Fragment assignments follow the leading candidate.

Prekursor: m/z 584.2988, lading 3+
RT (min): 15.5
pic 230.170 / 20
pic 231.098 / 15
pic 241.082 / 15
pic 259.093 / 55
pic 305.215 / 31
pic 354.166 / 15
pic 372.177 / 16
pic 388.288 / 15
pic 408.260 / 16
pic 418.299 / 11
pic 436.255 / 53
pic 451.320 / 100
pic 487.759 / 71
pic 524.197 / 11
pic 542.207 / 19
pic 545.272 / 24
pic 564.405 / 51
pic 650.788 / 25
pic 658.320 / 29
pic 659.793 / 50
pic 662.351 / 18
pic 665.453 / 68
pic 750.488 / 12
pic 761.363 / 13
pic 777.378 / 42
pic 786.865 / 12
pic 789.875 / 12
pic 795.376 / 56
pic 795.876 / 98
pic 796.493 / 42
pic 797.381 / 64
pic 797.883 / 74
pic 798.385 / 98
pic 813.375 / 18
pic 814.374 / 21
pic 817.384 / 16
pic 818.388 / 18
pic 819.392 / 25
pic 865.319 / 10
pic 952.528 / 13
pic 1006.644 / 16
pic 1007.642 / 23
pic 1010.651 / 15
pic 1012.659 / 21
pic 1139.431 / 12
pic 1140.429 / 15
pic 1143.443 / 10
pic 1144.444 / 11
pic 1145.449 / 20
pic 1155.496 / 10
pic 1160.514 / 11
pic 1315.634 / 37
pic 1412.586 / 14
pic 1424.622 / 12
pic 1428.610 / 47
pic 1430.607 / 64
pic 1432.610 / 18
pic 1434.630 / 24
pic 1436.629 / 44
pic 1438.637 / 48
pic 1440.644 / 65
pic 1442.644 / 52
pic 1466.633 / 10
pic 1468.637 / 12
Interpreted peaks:
451.320	y1 +K(tmtpro)
487.759	y6(2+)
545.272	y7(2+) +D
1315.634	y9 +PE
658.320	y9(2+)
436.255	b1 +(tmtpro)-M
662.351	b3 +PE
777.378	b4 +D
408.260	a1
305.215	tag ion
Possible sequences:
- (tmtpro)-MPEDGLSEDK(tmtpro) plus a sodium ion in place of a proton (+21.982 Da), site not determined | very low

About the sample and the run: Derived from Mus musculus. The study develops a luminescence-based high-throughput assay for GLUT4 translocation and identifies a small-molecule insulin sensitizer that acts through Unc119 proteins, independently of PPAR. Proteomics samples were TMTpro 16-plex labelled, pooled and fractionated, so each run holds a mix of conditions. Sample conditions: multiplex: pooled TMTpro-16plex channels of mixed experimental conditions. The proteins had been digested by trypsin. MS/MS on Orbitrap Eclipse, fragmentation by HCD.